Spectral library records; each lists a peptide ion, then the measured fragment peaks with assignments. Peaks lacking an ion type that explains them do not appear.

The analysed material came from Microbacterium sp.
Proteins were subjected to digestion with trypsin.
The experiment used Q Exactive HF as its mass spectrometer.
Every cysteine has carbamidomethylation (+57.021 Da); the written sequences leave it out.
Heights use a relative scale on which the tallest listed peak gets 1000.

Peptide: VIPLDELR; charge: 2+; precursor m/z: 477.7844
[70.066, 846] [imm P],[72.081, 398] [imm V],[86.097, 1000] [imm L/I],[175.119, 188] [y1],[183.149, 455] [internal IP-CO],[185.165, 923] [a2],[211.144, 146] [internal IP],[213.160, 168] [b2],[288.202, 228] [y2],[326.173, 46] [internal PLD],
[371.711, 63] [y6 2+],[417.247, 173] [y3],[532.273, 452] [y4],[645.358, 398] [y5],[742.409, 807] [y6]
Confidence in the match: very high

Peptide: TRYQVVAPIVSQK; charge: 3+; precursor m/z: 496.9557
[129.102, 500] [y1-H2O],[130.086, 94] [y1-NH3],[136.076, 202] [imm Y],[141.102, 90] [internal AP-CO],[147.113, 285] [y1],[169.098, 90] [internal AP],[171.113, 152] [internal VA],[183.149, 764] [internal PI-CO],[211.144, 427] [internal PI],[216.098, 85] [internal SQ],
[241.128, 51] [b2-NH3],[257.160, 66] [y2-H2O],[258.145, 76] [y2-NH3],[275.171, 48] [y2],[282.179, 66] [internal API],[310.213, 171] [internal PIV],[362.203, 425] [y3],[461.273, 463] [y4],[549.277, 608] [b4],[574.355, 208] [y5],
[620.351, 455] [a5],[648.347, 1000] [b5],[671.411, 824] [y6],[742.448, 402] [y7],[747.415, 395] [b6],[818.450, 263] [b7],[841.509, 65] [y8]
Confidence in the match: very high